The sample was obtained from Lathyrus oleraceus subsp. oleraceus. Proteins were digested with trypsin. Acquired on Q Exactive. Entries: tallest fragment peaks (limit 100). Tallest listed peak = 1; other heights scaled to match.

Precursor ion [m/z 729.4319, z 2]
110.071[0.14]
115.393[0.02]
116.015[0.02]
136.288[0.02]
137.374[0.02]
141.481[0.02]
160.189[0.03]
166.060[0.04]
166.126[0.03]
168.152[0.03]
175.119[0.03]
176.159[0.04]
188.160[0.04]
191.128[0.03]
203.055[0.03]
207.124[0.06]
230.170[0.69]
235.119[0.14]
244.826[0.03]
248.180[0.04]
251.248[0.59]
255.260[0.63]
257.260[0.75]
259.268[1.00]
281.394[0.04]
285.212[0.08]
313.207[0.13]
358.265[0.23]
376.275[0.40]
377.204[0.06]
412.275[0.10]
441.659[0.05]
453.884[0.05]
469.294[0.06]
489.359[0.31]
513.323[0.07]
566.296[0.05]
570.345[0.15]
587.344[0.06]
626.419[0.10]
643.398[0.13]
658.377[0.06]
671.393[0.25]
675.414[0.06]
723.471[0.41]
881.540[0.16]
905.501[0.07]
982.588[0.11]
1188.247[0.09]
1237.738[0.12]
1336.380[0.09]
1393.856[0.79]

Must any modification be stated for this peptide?
The answer is yes: a TMT 6/10/11-plex tag on the N-terminus, oxidation on M1 and a TMT 6/10/11-plex tag on K9.

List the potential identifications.
(+229.16)-M(+15.99)VTGTPHIK(+229.16) - 0.99

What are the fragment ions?
- tag ion, 230.17
- y4, 723.47
- y1, 376.28
- y2, 489.36
- b5-CH4SO, 671.39
- y1-H2O, 358.27
- y6, 881.54
- b4-CH4SO, 570.35
- immonium H, 110.07
- y7, 982.59
- b2-CH4SO, 412.28
- y3, 626.42
- b7-CH4SO, 905.50
- b3-CH4SO, 513.32
- b1, 377.20

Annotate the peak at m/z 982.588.
Assignment for m/z 982.588: y7, i.e. the last 7 residues (TGTPHIK), charge 1+.